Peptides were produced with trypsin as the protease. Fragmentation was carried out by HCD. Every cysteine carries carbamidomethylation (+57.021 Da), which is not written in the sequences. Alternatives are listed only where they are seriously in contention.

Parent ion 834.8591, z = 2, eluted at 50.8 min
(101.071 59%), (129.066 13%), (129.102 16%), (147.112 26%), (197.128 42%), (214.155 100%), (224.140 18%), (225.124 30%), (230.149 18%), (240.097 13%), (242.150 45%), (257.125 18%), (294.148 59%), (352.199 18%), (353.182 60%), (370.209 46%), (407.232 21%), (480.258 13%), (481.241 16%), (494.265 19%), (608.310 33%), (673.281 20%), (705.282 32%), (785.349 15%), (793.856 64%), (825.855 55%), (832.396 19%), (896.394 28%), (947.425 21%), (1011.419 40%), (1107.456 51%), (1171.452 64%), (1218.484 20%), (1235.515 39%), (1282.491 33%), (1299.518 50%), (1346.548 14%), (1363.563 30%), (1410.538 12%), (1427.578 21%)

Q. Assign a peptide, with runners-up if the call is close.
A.
* QLQQCDCQNSLM(ox)K [0.99]

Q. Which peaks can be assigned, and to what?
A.
| m/z | ion |
|---|---|
| 101.071 | a1 |
| 129.102 | y1-H2O |
| 147.112 | y1 |
| 214.155 | a2 |
| 224.140 | b2-H2O |
| 225.124 | b2-NH3 |
| 230.149 | y2-CH4SO |
| 242.150 | b2 |
| 257.125 | int. QQ |
| 294.148 | y2 |
| 352.199 | b3-H2O |
| 353.182 | b3-NH3 |
| 370.209 | b3 |
| 407.232 | y3 |
| 480.258 | b4-H2O |
| 481.241 | b4-NH3 |
| 494.265 | y4 |
| 608.310 | y5 |
| 705.282 | y11-H2O++ |
| 825.855 | precursor-H2O++ |
| 832.396 | y7-CH4SO |
| 896.394 | y7 |
| 947.425 | y8-CH4SO |
| 1011.419 | y8 |
| 1107.456 | y9-CH4SO |
| 1171.452 | y9 |
| 1235.515 | y10-CH4SO |
| 1282.491 | y10-NH3 |
| 1299.518 | y10 |
| 1410.538 | y11-NH3 |
| 1427.578 | y11 |

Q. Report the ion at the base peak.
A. The peak at m/z 214.155 is assigned to a2, which represents the first 2 residues (QL), charge 1+, minus CO.

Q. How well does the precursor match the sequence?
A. Expected m/z 834.8606; deviation -1.7 ppm.

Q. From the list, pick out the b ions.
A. b2 and b3.